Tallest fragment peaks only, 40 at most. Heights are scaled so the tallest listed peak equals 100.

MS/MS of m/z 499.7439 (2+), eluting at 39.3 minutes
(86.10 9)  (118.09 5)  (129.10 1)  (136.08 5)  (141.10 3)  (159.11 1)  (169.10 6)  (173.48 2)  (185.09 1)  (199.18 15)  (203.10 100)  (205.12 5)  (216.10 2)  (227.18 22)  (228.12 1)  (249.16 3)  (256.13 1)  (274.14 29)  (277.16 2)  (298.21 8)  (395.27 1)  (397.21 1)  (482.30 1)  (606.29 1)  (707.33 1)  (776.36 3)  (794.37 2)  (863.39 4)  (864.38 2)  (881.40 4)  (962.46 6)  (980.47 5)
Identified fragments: 118.09: y(1), 205.12: y(2), 277.16: b(2), 606.29: b(5), 707.33: b(6), 794.37: b(7), 881.40: b(8), 274.14: y(3)-H2O, 776.36: b(7)-H2O, 863.39: b(8)-H2O, 249.16: a(2), 86.10: imm. L/I, 136.08: imm. Y
Proposed sequence: YLSQNTSSV - almost certain
PTMs: none; Chemical formula: C42H67N11O17; Mass error: +1.6 ppm; Explained intensity: 29%; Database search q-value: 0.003; Observed mass: 997.473 Da

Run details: Sample species: Homo sapiens. Sample details: run type: fraction series; strain: SK-N-MC expressing HLA-A*02:01; material: cells; health: Ewing sarcoma; treatment: untreated; extract: HLA class I peptides (bb7.2 immunoprecipitation); fraction: 10. Take into account that no protease digestion was applied to these peptides. Data acquired on Orbitrap Fusion.